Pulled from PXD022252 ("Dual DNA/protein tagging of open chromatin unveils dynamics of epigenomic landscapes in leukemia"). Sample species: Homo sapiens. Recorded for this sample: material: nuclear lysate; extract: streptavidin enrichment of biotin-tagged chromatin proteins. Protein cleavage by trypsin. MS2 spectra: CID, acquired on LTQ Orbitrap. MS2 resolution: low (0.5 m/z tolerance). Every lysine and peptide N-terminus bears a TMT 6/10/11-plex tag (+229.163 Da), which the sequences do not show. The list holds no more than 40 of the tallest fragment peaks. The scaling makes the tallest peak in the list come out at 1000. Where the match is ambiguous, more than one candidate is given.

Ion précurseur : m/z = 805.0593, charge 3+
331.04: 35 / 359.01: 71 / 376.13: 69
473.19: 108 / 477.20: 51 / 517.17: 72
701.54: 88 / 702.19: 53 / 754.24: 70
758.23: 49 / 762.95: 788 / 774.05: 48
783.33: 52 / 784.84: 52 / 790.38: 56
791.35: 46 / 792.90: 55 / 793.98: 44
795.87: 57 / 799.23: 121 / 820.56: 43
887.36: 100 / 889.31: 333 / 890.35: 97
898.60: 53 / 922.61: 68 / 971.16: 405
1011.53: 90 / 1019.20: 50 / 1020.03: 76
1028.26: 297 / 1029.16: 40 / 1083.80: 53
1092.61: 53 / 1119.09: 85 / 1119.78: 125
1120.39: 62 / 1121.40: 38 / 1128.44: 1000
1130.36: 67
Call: ENPGFDFSGAEISGNYTK with a sodium ion in place of a proton (+21.982 Da); the site is not settled [fairly confident]
Protein match: NudC domain-containing protein 2 (NUDCD2, Q8WVJ2)
Position in protein: 130-147
Precursor neutral mass: 2412.156 Da
Annotation:
331.04 → a1
359.01 → b1
376.13 → y1
473.19 → b2
477.20 → y2
701.54 → b11^2
758.23 → b12^2
762.95 → y12^2
792.90 → b13-H2O^2
799.23 → precursor-H2O^3
820.56 → y13^2
887.36 → b15^2
889.31 → b6
890.35 → b6 isotope
922.61 → y15^2
971.16 → y16^2
1011.53 → y7
1028.26 → y17^2